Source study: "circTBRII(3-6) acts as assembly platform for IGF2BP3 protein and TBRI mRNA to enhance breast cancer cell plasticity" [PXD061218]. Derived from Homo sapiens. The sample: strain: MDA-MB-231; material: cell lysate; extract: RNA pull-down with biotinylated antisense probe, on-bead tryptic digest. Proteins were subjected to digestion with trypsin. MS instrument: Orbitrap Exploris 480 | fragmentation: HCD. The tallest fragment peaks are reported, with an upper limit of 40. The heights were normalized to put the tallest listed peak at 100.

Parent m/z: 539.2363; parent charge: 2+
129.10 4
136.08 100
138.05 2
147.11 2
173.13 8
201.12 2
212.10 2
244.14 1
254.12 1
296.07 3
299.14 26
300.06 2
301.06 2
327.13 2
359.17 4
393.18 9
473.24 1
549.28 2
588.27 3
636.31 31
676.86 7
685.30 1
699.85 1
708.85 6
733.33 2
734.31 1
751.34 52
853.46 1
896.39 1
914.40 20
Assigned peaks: y4 at 393.18, y5 +R at 549.28, y6 +S at 636.31, y7 +D at 751.34, y8 +Y at 914.40, b2 +YY at 327.13, b5 +DSR at 685.30, b8 +PGG at 896.39, y7-H2O at 733.33, y7-NH3 at 734.31, a2 at 299.14, internal-PGG at 212.10, internal-SR at 244.14, internal-DSR at 359.17, Imm-Y at 136.08
Ranking: {"YYDSRPGGY": "very strong, 99%"}
Mods: none; Calculated mass: 1076.4563 Da; Precursor mass error: +1.6 ppm; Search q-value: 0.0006; Protein's organism: Homo sapiens; Measured neutral mass: 1076.458 Da; Residues whose order the peaks leave open: P6-G8